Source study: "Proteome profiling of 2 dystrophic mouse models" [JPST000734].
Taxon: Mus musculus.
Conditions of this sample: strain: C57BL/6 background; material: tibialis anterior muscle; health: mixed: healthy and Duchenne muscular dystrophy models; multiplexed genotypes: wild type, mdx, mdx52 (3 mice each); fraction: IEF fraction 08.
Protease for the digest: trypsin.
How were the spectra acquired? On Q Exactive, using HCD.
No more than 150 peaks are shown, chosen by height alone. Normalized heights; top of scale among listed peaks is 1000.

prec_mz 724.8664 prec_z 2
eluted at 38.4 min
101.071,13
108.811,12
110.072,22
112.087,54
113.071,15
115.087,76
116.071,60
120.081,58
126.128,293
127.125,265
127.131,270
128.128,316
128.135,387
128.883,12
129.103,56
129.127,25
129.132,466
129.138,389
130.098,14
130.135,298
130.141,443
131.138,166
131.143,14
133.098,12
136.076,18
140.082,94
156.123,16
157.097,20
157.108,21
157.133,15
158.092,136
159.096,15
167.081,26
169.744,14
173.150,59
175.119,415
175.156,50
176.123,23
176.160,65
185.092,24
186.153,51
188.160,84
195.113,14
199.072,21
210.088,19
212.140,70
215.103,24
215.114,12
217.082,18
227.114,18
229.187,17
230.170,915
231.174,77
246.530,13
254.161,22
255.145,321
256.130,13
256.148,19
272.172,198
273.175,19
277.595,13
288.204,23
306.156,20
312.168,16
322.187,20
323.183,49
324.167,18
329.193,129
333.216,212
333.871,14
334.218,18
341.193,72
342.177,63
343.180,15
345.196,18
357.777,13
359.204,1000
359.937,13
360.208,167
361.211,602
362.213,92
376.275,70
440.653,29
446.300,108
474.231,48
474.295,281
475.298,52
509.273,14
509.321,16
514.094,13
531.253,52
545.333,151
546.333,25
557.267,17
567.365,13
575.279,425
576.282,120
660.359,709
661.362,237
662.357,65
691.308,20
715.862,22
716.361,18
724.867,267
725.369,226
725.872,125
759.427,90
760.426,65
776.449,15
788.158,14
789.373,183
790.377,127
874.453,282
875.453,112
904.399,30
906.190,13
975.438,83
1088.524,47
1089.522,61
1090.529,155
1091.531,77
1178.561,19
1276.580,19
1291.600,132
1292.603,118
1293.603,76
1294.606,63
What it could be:
1) (+229.16)-MIADVDTDSPR 99%
Modifications: a TMT 6/10/11-plex tag on the N-terminus; Theoretical neutral mass: 1447.7180 Da; Precursor mass error: +0.2 ppm; Share of listed intensity explained: 85%; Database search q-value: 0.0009; Protein match: Apoptosis regulator BAX (Bax, Q07813); Protein's organism: Mus musculus; Observed mass: 1447.718 Da; Order not shown by the fragments: none
Annotated peaks: y1 (175.119); y2 (272.172); y3 (359.204); y4 (474.231); y5 (575.279); y7 (789.373); y8 (904.399); y9 (975.438); y10 (1088.524); b1 (361.211); b2 (474.295); b3 (545.333); b4 (660.359); b5 (759.427); b6 (874.453); b8 (1090.529); y1-H2O (157.108); y1-NH3 (158.092); y2-H2O (254.161); y2-NH3 (255.145); y3-H2O (341.193); y3-NH3 (342.177); y5-H2O (557.267); a1 (333.216); a2 (446.300); p-H2O^2 (715.862); p^2 (724.867); internal SP-CO (157.097); internal SP-H2O (167.081); internal SP (185.092); internal DT-H2O (199.072); internal DV (215.103); internal DT (217.082); immonium R-NH3 (112.087); cleaved tag (230.170); tag reporter (126.128); tag reporter (127.125); tag reporter (127.131); tag reporter (128.128); tag reporter (128.135); tag reporter (129.127); tag reporter (129.132); tag reporter (129.138); tag reporter (130.135); tag reporter (130.141); tag reporter (131.138); tag reporter (131.143); y1-NH3+i (159.096); y1+i (176.123); cleaved tag+i (231.174); y2-NH3+i (256.148); y2+i (273.175); a1+i (334.218); y3-NH3+i (343.180); y3+i (360.208); b1+i (362.213); b2+i (475.298); b3+i (546.333); y5+i (576.282); b4+i (661.362); p-H2O^2+i (716.361); p^2+i (725.369); p^2+2i (725.872); b5+i (760.426); y7+i (790.377); b6+i (875.453); y10+i (1089.522); b8+i (1091.531)